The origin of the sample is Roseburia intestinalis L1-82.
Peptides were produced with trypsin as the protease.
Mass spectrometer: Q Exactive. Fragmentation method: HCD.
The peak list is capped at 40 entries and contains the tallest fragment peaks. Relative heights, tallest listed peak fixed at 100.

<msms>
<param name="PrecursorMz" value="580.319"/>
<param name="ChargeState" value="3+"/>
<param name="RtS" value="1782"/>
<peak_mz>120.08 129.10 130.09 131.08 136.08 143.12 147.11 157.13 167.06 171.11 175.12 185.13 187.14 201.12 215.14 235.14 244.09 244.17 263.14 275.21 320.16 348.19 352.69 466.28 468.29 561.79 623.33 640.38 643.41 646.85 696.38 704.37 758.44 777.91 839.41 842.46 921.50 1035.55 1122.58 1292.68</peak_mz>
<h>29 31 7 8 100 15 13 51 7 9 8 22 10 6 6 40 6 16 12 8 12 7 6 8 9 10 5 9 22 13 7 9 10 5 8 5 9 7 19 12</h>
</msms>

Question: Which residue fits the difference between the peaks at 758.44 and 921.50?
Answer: Taking the difference yields 163.06, in agreement with tyrosine (Y), residue mass 163.06.

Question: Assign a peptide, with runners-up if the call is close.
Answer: ALYVGLSNYDGPTLKK [0.99]

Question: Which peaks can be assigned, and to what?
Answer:
147.11  y_1
275.21  y_2
643.41  y_6
758.44  y_7
921.50  y_8
1035.55  y_9
1122.58  y_10
561.79  y_10^2+
1292.68  y_12
646.85  y_12^2+
696.38  y_13^2+
777.91  y_14^2+
185.13  b_2
348.19  b_3
129.10  y_1-H2O
130.09  y_1-NH3
157.13  a_2
143.12  GL-CO internal
171.11  GL internal
187.14  TL-CO internal
201.12  LS internal
215.14  TL internal
235.14  YV-CO internal
263.14  YV internal
320.16  YVG internal
136.08  imm Y

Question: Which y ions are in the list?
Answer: y1, y2, y6, y7, y8, y9, y10, y12, y13 and y14.

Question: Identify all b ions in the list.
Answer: b2 and b3.

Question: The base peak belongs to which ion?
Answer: Ion: imm Y. m/z: 136.08. Corresponds to the immonium ion of tyrosine.